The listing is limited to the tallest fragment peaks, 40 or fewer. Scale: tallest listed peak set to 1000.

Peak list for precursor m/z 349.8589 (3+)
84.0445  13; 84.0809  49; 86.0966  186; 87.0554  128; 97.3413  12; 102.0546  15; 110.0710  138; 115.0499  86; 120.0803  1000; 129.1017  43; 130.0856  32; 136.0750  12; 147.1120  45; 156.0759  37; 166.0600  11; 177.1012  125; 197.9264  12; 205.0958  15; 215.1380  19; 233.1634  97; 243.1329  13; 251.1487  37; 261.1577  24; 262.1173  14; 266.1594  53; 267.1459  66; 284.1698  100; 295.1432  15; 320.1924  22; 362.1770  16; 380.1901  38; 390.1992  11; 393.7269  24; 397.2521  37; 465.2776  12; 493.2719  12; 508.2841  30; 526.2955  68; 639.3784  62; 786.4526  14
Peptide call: GGFFLEIHK [very high]
Share of listed intensity explained: 96%
Backbone bonds with an ion: 7 of 8
Measured neutral mass: 1046.555 Da
Peak identities: 147.11 y1, 284.17 y2, 397.25 y3, 526.30 y4, 639.38 y5, 320.19 y5++, 786.45 y6, 393.73 y6++, 115.05 b2, 262.12 b3, 129.10 y1-H2O, 130.09 y1-NH3, 266.16 y2-H2O, 267.15 y2-NH3, 508.28 y4-H2O, 87.06 a2, 177.10 int(GF-CO), 205.10 int(GF), 215.14 int(LE-CO), 233.16 int(FL-CO), 243.13 int(LE), 251.15 int(IH), 261.16 int(FL), 295.14 int(FF), 380.19 int(EIH), 390.20 int(FLE), 493.27 int(LEIH), 84.04 imm. E-H2O, 84.08 imm. K-NH3, 86.10 imm. L/I, 102.05 imm. E, 110.07 imm. H, 120.08 imm. F

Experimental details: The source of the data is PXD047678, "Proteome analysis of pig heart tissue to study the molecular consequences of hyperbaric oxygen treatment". The specimen is from Sus scrofa domesticus. Heart tissue minced, Triton X-100 extraction into pellet (myofilaments) and supernatant, SDS solubilisation, FASP digestion, C18/SCX stage-tip fractionation; nanoLC-MS/MS on Q Exactive, C18 column, data-dependent acquisition, positive mode. Conditions of this sample: material: heart tissue (left ventricle); treatment: control (normobaric ventilation); extract: Triton X-100 soluble supernatant. Proteins were proteolysed with trypsin. Instrument = Q Exactive; fragmentation = HCD.